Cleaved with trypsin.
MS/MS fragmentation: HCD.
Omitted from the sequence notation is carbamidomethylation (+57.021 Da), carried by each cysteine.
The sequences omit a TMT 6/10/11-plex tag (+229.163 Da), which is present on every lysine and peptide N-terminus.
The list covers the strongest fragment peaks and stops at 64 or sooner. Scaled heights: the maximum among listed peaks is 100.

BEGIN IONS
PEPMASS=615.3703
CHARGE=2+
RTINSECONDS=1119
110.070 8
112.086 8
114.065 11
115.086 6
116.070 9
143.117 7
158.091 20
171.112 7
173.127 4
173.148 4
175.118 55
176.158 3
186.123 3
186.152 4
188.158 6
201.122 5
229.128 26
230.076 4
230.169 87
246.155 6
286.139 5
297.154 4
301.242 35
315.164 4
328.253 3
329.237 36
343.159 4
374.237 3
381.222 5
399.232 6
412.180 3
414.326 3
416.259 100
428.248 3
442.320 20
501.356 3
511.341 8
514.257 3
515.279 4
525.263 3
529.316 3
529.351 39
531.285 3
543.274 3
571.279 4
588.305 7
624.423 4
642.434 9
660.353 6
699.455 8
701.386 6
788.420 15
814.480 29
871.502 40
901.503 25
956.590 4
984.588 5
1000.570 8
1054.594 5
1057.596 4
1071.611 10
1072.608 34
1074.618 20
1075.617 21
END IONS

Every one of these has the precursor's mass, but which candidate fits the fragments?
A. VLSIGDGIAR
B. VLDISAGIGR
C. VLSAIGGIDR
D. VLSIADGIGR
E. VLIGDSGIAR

A, that is, VLSIGDGIAR.

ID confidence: 99%
Assigned peaks:
416.259 → y4+
230.169 → whole tag
175.118 → y1+
871.502 → b7+
529.351 → b3+
329.237 → b1+
301.242 → a1+
814.480 → b6+
229.128 → y2-NH3+
901.503 → y9+
442.320 → b2+
158.091 → y1-NH3+
788.420 → y8+
642.434 → b4+
112.086 → R-NH3 immonium
699.455 → b5+
511.341 → b3-H2O+
171.112 → internal IG
143.117 → internal IG-CO
588.305 → y6+
399.232 → y4-NH3+
701.386 → y7+
246.155 → y2+
286.139 → internal IGD
201.122 → internal LS
984.588 → b8+
571.279 → y6-NH3+
956.590 → a8+
173.127 → internal LS-CO
343.159 → internal IGDG
624.423 → b4-H2O+
230.076 → internal GDG
501.356 → a3+
514.257 → y5-NH3+
414.326 → a2+
531.285 → y5+